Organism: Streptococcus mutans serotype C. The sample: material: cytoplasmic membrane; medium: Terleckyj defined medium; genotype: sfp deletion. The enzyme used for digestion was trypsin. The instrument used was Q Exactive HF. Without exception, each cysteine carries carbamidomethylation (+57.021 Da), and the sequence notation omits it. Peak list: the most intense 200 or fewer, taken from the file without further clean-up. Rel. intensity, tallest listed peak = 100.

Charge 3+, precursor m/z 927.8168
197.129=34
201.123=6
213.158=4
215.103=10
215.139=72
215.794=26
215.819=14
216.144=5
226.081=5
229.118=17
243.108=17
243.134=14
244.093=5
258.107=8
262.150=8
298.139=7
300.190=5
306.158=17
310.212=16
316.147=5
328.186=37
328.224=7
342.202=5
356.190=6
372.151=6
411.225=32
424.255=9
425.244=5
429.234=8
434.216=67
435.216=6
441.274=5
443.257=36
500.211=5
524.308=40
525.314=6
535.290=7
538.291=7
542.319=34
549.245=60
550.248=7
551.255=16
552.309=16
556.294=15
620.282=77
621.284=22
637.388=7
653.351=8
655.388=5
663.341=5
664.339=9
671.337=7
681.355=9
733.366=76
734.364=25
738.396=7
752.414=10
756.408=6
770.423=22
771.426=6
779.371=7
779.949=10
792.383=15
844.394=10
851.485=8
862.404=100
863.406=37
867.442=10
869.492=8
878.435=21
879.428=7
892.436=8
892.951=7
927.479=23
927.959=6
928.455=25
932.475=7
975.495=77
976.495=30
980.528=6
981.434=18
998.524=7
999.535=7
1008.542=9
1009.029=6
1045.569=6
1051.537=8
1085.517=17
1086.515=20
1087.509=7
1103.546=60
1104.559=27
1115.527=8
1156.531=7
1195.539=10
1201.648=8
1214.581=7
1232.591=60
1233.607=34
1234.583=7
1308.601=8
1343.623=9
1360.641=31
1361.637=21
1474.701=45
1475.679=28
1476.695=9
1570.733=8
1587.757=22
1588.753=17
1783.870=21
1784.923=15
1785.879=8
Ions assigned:
ion	m/z
y7	862.404
y5	620.282
y8	975.495
y6	733.366
b2	215.139
y3	434.216
y4	549.245
y9	1103.546
y10	1232.591
y12	1474.701
b5-H2O	524.308
y7 isotope	863.406
internal IDV	328.186
b4	443.257
b2-H2O	197.129
b5	542.319
y11	1360.641
y8 isotope	976.495
y9 isotope	1104.559
y6 isotope	734.364
b7	770.423
y5 isotope	621.284
y13	1587.757
y15	1783.870
y11 isotope	1361.637
y9-NH3	1086.515
y9-H2O	1085.517
internal NQ	243.108
internal ID	229.118
y13 isotope	1588.753
y2	306.158
internal PVLNQ	552.309
b3-H2O	310.212
internal LE	243.134
internal DV	215.103
b7-H2O	752.414
y7-H2O	844.394
internal PVLNQE	681.355
internal PVLN	424.255
y11-NH3	1343.623
internal QE	258.107
y15^2+	892.436
b8-H2O	851.485
b8	869.492
y13-NH3	1570.733
y10-H2O	1214.581
b9	998.524
b3	328.224
y4 isotope	550.248
b9 isotope	999.535
b6-H2O	637.388
b9-H2O	980.528
internal LNQ	356.190
b5-H2O isotope	525.314
internal NQE	372.151
b7 isotope	771.426
y3 isotope	435.216
internal ID-CO	201.123
b6	655.388
b4-H2O	425.244
internal NQEQ	500.211
internal IID	342.202
b2 isotope	216.144
internal DQ	244.093
internal VL	213.158
Best match: TIIDVLDVEPVLNQEQLELADQMR
Assignment confidence: 99%
Alternative assignments: none close
Modified residues: none; Chemical formula: C120H201N31O42S; Monoisotopic mass: 2780.4266 Da; Error: +0.7 ppm; Bond coverage: 20 of 23; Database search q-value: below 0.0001; From protein: Replication restart protein PriA (priA, A0AAX1JZV9); Residues: 66-89; Protein's organism: Streptococcus mutans; Residues whose order the peaks leave open: T1-I2, P10-V11, M23-R24